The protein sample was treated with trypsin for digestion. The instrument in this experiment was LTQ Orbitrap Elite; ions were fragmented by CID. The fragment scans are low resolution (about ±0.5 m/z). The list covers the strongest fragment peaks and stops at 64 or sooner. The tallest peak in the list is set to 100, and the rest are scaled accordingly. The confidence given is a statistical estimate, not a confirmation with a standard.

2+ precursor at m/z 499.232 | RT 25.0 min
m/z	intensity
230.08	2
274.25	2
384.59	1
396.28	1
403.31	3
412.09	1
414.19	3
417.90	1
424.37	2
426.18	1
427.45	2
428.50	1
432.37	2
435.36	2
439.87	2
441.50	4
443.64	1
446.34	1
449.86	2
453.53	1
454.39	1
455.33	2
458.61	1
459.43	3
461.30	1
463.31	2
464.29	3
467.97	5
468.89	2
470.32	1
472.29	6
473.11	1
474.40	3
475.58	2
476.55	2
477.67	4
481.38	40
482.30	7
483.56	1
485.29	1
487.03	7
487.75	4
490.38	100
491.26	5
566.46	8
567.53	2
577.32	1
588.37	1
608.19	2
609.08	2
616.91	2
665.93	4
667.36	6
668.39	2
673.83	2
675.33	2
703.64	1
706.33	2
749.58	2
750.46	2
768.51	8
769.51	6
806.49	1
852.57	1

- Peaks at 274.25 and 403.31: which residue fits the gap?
  For a gap of 129.06, the match is glutamate (E), with residue mass 129.04.

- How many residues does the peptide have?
  8 residues.

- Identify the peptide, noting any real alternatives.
  DNTTYEVR - high, 99%

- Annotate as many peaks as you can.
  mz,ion
490.38,precursor-H2O^2+
768.51,y6
566.46,y4
667.36,y5
414.19,b4-H2O
403.31,y3
230.08,b2
274.25,y2
668.39,y5 M+1
567.53,y4 M+1

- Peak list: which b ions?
  b2.